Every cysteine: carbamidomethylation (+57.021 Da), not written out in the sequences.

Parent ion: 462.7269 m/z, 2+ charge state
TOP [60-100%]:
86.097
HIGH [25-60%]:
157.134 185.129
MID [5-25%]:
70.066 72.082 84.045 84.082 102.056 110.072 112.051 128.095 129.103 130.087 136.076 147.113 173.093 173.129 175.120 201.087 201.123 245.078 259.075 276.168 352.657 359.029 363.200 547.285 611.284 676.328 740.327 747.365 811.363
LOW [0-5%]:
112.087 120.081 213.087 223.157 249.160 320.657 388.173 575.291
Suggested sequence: LAEM(+15.99)TSTR
Conf.: 0.99
Modifications: oxidation on M4 | Elemental formula: C36H65N11O15S | Bond coverage: 6 of 7 | From protein: Retinoblastoma-associated protein (RB1, P06400) | Taxon: Homo sapiens | Residues the ladder does not order: M4-T5
Peak identities: {"84.05": "imm(E-H2O)", "86.10": "imm(L/I)", "102.06": "imm(E)", "112.09": "imm(R-NH3)", "157.13": "a2", "173.09": "int AE-CO", "175.12": "y1", "185.13": "b2", "201.09": "int AE", "276.17": "y2", "363.20": "y3", "547.29": "y5-CH4SO", "611.28": "y5", "676.33": "y6-CH4SO", "740.33": "y6", "747.37": "y7-CH4SO", "811.36": "y7"}

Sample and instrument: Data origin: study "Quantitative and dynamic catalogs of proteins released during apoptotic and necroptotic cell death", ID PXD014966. organism=Homo sapiens. Conditions of this sample: time: 7 h; method: label-free. Digest: trypsin. MS2 fragmentation method: HCD.